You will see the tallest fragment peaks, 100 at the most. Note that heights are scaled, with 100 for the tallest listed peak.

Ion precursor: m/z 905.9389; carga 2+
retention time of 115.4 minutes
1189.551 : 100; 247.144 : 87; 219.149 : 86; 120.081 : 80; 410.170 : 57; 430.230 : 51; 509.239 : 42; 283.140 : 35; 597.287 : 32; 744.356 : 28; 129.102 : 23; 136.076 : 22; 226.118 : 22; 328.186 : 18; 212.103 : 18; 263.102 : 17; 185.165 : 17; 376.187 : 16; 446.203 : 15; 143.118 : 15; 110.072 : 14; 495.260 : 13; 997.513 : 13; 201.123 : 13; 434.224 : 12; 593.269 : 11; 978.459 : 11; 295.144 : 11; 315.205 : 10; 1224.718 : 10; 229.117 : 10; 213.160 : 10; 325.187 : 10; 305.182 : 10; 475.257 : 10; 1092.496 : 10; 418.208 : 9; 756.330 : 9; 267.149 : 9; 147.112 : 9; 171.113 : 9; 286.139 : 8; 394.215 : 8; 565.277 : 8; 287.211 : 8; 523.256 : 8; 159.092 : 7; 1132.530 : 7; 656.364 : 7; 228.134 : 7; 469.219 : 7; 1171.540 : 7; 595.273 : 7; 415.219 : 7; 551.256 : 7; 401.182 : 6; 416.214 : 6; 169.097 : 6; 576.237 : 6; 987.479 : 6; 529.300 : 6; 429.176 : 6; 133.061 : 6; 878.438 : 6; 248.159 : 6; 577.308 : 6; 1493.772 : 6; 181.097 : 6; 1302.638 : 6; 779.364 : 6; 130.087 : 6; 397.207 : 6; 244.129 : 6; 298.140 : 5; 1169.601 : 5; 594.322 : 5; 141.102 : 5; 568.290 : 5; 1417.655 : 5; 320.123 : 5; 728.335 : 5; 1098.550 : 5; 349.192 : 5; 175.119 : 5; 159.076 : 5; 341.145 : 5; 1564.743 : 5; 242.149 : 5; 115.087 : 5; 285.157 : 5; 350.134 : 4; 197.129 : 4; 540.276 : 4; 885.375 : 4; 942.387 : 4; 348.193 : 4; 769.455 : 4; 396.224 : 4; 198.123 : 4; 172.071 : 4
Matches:
#1 VFFDIPNAYFYE(cam)TK	70%
Precursor neutral mass: 1809.863 Da
Explained peaks: imm(F) = 120.081, y1-H2O = 129.102, y1-NH3 = 130.087, imm(Y) = 136.076, y1 = 147.112, DI-CO internal = 201.123, PN internal = 212.103, a2 = 219.149, DI internal = 229.117, b2 = 247.144, y2 = 248.159, FD internal = 263.102, FF-CO internal = 267.149, PNA internal = 283.140, FF internal = 295.144, IPN internal = 325.187, YE(cam) internal = 350.134, FDI internal = 376.187, b3 = 394.215, IPNA internal = 396.224, FFD internal = 410.170, y3-H2O = 416.214, y3 = 434.224, PNAY internal = 446.203, b4 = 509.239, FFDI internal = 523.256, PNAYF internal = 593.269, y9++ = 595.273, y4 = 597.287, y5 = 744.356, PNAYFY internal = 756.330, y7 = 978.459, y8 = 1092.496, y9-H2O = 1171.540, y9 = 1189.551, y10 = 1302.638, y11 = 1417.655, y12 = 1564.743

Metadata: The sample analysed here came from Tenebrio molitor. Conditions of this sample: material: ovary; time: 1 days post-eclosion. Protein digestion was performed with trypsin. Fragmentation was carried out by HCD, with Q Exactive HF as the instrument.